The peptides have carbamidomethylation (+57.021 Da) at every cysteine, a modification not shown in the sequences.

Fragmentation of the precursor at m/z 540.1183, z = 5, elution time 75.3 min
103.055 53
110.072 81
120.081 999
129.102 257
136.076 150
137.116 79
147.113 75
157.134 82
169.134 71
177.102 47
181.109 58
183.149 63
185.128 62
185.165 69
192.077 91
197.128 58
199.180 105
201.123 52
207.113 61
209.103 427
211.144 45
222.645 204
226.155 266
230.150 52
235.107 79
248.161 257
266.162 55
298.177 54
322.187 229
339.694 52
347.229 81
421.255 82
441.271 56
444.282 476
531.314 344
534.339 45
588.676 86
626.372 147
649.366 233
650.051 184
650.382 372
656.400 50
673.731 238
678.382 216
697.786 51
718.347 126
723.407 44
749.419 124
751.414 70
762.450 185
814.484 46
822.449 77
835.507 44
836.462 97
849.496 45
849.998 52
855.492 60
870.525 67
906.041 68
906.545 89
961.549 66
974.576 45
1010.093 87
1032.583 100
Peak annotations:
- 147.113: y1
- 248.161: y2
- 347.229: y3
- 444.282: y4
- 222.645: y4++
- 531.314: y5
- 266.162: y5++
- 678.382: y6
- 339.694: y6++
- 749.419: y7
- 209.103: b2
- 322.187: b3
- 421.255: b4
- 534.339: b5
- 649.366: b6
- 762.450: b7
- 588.676: b16+++
- 626.372: b17+++
- 974.576: b18++
- 650.051: b18+++
- 1010.093: b19++
- 673.731: b19+++
- 129.102: y1-H2O
- 230.150: y2-H2O
- 181.109: a2
- 157.134: LA-CO internal
- 169.134: PV-CO internal
- 183.149: IP-CO internal
- 185.128: LA internal
- 197.128: PV internal
- 201.123: VT internal
- 207.113: FS-CO internal
- 211.144: IP internal
- 226.155: PK internal
- 235.107: FS internal
- 298.177: PVT internal
- 441.271: LVLD internal
- 110.072: immonium H
- 120.081: immonium F
- 650.382: b18+++ isotope
Likeliest peptide: AHLVLDIPKPLPDRPTLAAFSPVTK (99%)
PTMs: none; Elemental formula: C126H206N32O33; Precursor mass error: +4.7 ppm; Intensity explained: 79%; Backbone bonds with an ion: 15 of 24; Protein match: Mitogen-activated protein kinase-binding protein 1 (MAPKBP1, O60336); Taxon: Homo sapiens; Residues the ladder does not order: A1-H2, P8-T16

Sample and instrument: The sample originates from Homo sapiens. Recorded for this sample: extract: whole proteome; method: triplex SILAC (light/medium/heavy), basic reversed-phase fractionation, Q Exactive; silac mix: light DMSO, medium lenalidomide 1 uM, heavy lenalidomide 10 uM; fraction: 03. The digesting enzyme was trypsin. Fragmentation method: HCD.